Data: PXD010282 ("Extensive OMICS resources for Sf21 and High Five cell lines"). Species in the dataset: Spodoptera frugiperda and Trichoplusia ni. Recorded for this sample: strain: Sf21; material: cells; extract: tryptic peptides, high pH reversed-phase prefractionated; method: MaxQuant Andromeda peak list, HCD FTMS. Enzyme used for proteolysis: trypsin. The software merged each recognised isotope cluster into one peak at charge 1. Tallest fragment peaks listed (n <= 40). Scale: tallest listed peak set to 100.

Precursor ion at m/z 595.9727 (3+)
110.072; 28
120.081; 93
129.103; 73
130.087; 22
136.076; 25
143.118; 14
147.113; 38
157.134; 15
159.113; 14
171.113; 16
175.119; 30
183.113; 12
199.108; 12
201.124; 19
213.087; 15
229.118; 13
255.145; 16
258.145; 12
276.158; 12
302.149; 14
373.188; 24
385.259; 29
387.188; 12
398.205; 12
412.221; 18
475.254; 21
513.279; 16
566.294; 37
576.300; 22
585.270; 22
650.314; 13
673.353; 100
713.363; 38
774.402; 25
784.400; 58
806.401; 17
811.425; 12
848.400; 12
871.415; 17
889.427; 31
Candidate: KAPDPGFAIDTPTAQEK
Probability correct: 99%
Theoretical neutral mass: 1784.8945 Da
Error: +1.0 ppm
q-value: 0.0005
Protein match: Uncharacterized protein LOC118275069 (LOC118275069, A0A9R0EPK9)
Residues: 94-110
Organism: Spodoptera frugiperda
Neutral mass: 1784.896 Da
Order taken from the database: K1-D4, P5-G6, A14-Q15
Fragment ions: 120.081 immonium F; 129.103 y1-18; 130.087 y1-17; 147.113 y1; 171.113 internal TP-28; 183.113 b2-17; 199.108 internal TP; 201.124 internal ID-28; 213.087 internal PD; 229.118 internal ID; 258.145 y2-18; 276.158 y2; 302.149 internal PGF; 373.188 internal PGFA; 387.188 y3-17; 398.205 internal PTAQ; 412.221 b4; 475.254 y4; 566.294 b6; 576.300 y5; 585.270 internal PDPGFA; 673.353 y6; 713.363 b7; 774.402 y7; 784.400 b8; 871.415 y8-18; 889.427 y8